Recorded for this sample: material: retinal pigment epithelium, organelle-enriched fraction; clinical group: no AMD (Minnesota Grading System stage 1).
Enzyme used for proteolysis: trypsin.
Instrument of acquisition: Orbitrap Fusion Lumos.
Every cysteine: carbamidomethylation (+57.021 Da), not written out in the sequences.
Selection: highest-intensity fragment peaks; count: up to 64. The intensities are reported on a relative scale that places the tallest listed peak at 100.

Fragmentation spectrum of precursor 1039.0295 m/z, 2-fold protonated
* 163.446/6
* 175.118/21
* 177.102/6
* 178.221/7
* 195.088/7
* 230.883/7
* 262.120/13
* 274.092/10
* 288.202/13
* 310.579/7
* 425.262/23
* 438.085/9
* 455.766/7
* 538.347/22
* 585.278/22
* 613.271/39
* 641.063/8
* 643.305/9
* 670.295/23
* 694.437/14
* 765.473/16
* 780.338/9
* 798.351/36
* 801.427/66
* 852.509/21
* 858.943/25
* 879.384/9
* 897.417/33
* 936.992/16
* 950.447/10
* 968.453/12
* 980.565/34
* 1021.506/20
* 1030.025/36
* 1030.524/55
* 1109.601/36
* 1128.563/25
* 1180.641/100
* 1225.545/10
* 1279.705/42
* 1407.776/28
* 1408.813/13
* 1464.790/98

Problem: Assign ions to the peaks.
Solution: {"175.118": "y1 +R", "288.202": "y2 +L", "425.262": "y3 +H", "538.347": "y4 +L", "694.437": "y6 +GV", "765.473": "y7 +A", "852.509": "y8 +S", "980.565": "y9 +Q", "1109.601": "y10 +E", "1180.641": "y11 +A", "1279.705": "y12 +V", "1407.776": "y13 +Q", "1464.790": "y14 +G", "801.427": "y15^2 +H", "858.943": "y16^2 +D", "936.992": "y18^2 +GV", "262.120": "b3 +GFG", "613.271": "b6 +VDH", "670.295": "b7 +G", "798.351": "b8 +Q", "897.417": "b9 +V", "968.453": "b10 +A", "1225.545": "b12 +EQ", "780.338": "b8-18", "950.447": "b10-18", "177.102": "a2", "585.278": "a6", "1030.025": "precursor-18^2", "1030.524": "precursor-17^2", "195.088": "HG internal"}

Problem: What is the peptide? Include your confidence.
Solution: GFGVDHGQVAEQSAGVLHLR (confidence 0.99)

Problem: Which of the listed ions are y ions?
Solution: y1, y2, y3, y4, y6, y7, y8, y9, y10, y11, y12, y13, y14, y15, y16 and y18.